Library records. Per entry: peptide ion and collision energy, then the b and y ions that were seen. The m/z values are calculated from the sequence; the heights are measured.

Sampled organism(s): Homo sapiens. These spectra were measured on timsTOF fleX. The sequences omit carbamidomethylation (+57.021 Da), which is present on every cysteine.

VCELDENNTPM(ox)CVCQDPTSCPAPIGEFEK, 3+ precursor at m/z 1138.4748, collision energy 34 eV
502.233:67.6% [b4]|574.276:100.0% [y10^2+]|609.288:56.6% [y5]|716.842:29.4% [y13^2+]|722.372:55.9% [y6]|746.303:51.5% [b6]|
774.356:35.3% [y14^2+]|819.425:47.1% [y7]|918.401:43.4% [y16^2+]|974.388:47.1% [b8]|987.515:47.8% [y9]|1047.950:25.7% [y18^2+]|
1075.436:57.4% [b9]|1169.994:41.2% [y20^2+]|1220.518:54.4% [y21^2+]|1277.539:39.0% [y22^2+]|1319.524:14.0% [b11]|1334.561:44.1% [y23^2+]|
1578.623:18.4% [b13]

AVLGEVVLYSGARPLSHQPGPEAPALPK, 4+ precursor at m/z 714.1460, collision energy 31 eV
284.197:53.7% [b3]|341.218:57.5% [b4]|357.250:37.3% [y3]|411.740:57.5% [y8^2+]|470.261:37.3% [b5]|488.777:64.2% [y10^2+]|
525.340:67.9% [y5]|569.329:60.4% [b6]|596.377:24.6% [y6]|668.398:43.3% [b7]|763.440:58.9% [b15^2+]|781.482:32.8% [b8]|
822.472:41.8% [y8]|875.486:100.0% [b17^2+]|879.493:32.1% [y9]|883.489:54.5% [y17^2+]|912.000:53.0% [y18^2+]|939.515:64.9% [b18^2+]|
955.516:56.0% [y19^2+]|976.546:38.1% [y10]|1037.047:62.7% [y20^2+]|1093.589:17.9% [y21^2+]|1143.124:62.7% [y22^2+]|1165.119:47.8% [b23^2+]

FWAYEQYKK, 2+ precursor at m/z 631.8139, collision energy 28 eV
275.208:59.3% [y2]|334.155:53.3% [b2]|405.192:100.0% [b3]|568.255:25.8% [b4]|695.372:26.3% [y5]|697.298:33.5% [b5]|
825.357:29.9% [b6]|858.436:69.5% [y6]|929.473:77.8% [y7]|1115.552:34.1% [y8]

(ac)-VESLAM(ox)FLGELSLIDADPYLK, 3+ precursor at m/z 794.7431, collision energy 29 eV
411.206:100.0% [y7^2+]|524.290:31.7% [y9^2+]|542.282:32.5% [b5]|920.974:40.8% [y16^2+]|956.492:54.2% [y17^2+]|1056.550:17.5% [y19^2+]

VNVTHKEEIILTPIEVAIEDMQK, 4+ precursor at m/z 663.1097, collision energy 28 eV
406.212:45.0% [y3]|467.239:75.8% [y8^2+]|521.239:71.4% [y4]|650.281:16.5% [y5]|689.390:100.0% [b12^2+]|763.365:65.9% [y6]|
794.459:72.5% [b14^2+]|834.403:52.7% [y7]|858.980:93.4% [b15^2+]|908.514:78.0% [b16^2+]|933.471:46.1% [y8]|944.033:34.1% [b17^2+]|
1276.726:27.5% [b11]|1377.774:60.4% [b12]

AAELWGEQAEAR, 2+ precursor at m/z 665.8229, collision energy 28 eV
246.156:66.7% [y2]|272.124:29.4% [b3]|385.208:39.7% [b4]|446.236:38.1% [y4]|571.287:88.9% [b5]|574.294:40.5% [y5]|
703.337:55.6% [y6]|760.358:100.0% [y7]|946.438:37.3% [y8]|956.447:41.3% [b9]|1059.522:14.3% [y9]|1085.490:62.7% [b10]|
1188.564:54.8% [y10]

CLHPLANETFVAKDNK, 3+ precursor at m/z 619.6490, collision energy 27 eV
288.161:33.7% [y5^2+]|337.695:34.8% [y6^2+]|411.181:40.6% [b3]|508.234:16.0% [b4]|518.748:55.1% [b9^2+]|575.315:56.7% [y5]|
583.296:5.9% [y10^2+]|674.383:26.7% [y6]|692.355:31.0% [b6]|723.883:44.4% [y13^2+]|792.412:38.5% [y14^2+]|798.896:100.0% [b14^2+]|
806.398:25.1% [b7]|821.452:55.6% [y7]|855.917:35.8% [b15^2+]|935.440:25.7% [b8]

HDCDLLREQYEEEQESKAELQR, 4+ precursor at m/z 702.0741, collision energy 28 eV
253.093:58.5% [b2]|416.262:48.3% [y3]|528.151:61.9% [b4]|544.788:75.4% [y9^2+]|616.341:61.9% [y5]|665.796:46.6% [b10^2+]|
744.436:25.4% [y6]|831.468:55.9% [y7]|859.360:50.0% [b13^2+]|923.389:100.0% [b14^2+]|960.511:42.4% [y8]|1031.426:95.8% [b16^2+]